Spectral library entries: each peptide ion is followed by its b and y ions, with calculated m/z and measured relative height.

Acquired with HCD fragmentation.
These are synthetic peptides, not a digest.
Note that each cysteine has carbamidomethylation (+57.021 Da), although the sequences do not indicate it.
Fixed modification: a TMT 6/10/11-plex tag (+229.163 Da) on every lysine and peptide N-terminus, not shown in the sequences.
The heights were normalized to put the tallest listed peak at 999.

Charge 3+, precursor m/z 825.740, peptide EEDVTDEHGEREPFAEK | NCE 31
359.21 100 b1
376.28 280 y1
505.32 40 y2
553.31 180 y7++
603.28 300 b3
646.35 60 y9++
702.35 70 b4
714.88 490 y10++
763.85 170 b11++
779.40 999 y11++
828.37 160 b12++
887.43 100 y13++
918.43 589 b6
936.97 440 y14++
949.52 100 y6
985.95 60 b15++
994.48 80 y15++
1047.47 210 b7
1050.47 110 b16++
1059.00 120 y16++

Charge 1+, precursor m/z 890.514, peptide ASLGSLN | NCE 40
133.06 70 y1
301.21 699 b1
388.24 929 b2
501.32 490 b3
558.34 669 b4
645.38 999 b5
758.46 300 b6

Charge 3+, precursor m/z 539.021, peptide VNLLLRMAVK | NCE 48
329.24 270 b1
376.28 959 y1
417.27 40 y5++
443.28 909 b2
469.82 180 b6++
475.34 380 y2
535.34 60 b7++
546.38 380 y3
556.37 999 b3
570.86 50 b8++
586.89 50 y8++
643.91 80 y9++
669.45 509 b4
677.42 300 y4
782.53 160 b5
1286.82 40 y9

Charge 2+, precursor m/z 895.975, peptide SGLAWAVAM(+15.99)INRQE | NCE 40
148.06 10 y1
276.12 70 y2
317.20 330 b1
374.22 649 b2
432.22 100 y3
487.31 879 b3
546.26 130 y4
558.34 999 b4
659.35 150 y5
744.42 529 b5
815.46 749 b6
877.42 20 y7
914.53 300 b7
985.57 200 b8
1132.60 10 b9

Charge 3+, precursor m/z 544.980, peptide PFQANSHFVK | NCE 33
376.28 589 y1
380.24 260 y4++
423.76 70 y5++
474.29 100 b2
475.34 969 y2
506.26 380 b7++
579.80 180 b8++
602.35 200 b3
622.41 999 y3
629.33 60 b9++
673.39 170 b4
759.47 90 y4
787.43 250 b5
874.46 470 b6
1011.52 20 b7